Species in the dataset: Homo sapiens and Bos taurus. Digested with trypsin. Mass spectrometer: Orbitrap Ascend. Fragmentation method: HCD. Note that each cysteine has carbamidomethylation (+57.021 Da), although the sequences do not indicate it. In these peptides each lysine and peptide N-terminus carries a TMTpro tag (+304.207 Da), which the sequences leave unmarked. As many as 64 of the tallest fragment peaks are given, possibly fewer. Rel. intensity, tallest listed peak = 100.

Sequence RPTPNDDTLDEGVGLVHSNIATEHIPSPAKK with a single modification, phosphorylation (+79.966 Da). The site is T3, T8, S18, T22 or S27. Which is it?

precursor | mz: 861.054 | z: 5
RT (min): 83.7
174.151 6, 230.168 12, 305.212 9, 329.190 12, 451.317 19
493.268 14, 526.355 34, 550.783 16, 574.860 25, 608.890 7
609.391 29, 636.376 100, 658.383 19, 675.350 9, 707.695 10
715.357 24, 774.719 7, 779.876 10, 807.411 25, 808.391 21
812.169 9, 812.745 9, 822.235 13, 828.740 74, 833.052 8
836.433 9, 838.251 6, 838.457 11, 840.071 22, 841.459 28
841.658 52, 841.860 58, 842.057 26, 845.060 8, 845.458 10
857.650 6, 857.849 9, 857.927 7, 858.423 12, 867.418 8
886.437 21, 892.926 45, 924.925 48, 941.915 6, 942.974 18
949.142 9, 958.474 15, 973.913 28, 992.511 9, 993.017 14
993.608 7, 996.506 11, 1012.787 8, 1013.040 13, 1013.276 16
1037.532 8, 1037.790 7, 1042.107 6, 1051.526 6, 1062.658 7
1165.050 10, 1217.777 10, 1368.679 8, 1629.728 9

A fit to y6²⁺ at 658.383, b24³⁺ at 958.474 and b23²⁺ at 1368.679 is obtained with S27 and not with T22. Take y6²⁺ at 658.383, b24³⁺ at 958.474 and b23²⁺ at 1368.679: this evidence fits S27 and not S18. The modification must be on S27, not on T8, to fit b10²⁺ at 715.357, b12²⁺ at 808.391 and b14²⁺ at 886.437. The position is S27, as in RPTPNDDTLDEGVGLVHSNIATEHIPS(ph)PAKK.

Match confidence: 0.98
Fragment ions:
* 451.32 = y1
* 526.36 = y4²⁺
* 658.38 = y6²⁺
* 493.27 = b6²⁺
* 550.78 = b7²⁺
* 715.36 = b10²⁺
* 779.88 = b11²⁺
* 808.39 = b12²⁺
* 857.93 = b13²⁺
* 886.44 = b14²⁺
* 942.97 = b15²⁺
* 992.51 = b16²⁺
* 707.70 = b17³⁺
* 774.72 = b19³⁺
* 1368.68 = b23²⁺
* 958.47 = b24³⁺
* 1217.78 = y6-H3PO4
* 609.39 = y6-H3PO4²⁺
* 1042.11 = y14-H3PO4²⁺
* 841.46 = precursor-H3PO4⁵⁺
* 857.65 = precursor-NH3⁵⁺
* 305.21 = whole tag
* 841.66 = precursor-H3PO4⁵⁺ iso1
* 841.86 = precursor-H3PO4⁵⁺ iso2
* 842.06 = precursor-H3PO4⁵⁺ iso3
* 857.85 = precursor-NH3⁵⁺ iso1
* 858.42 = b13²⁺ iso1
* 993.02 = b16²⁺ iso1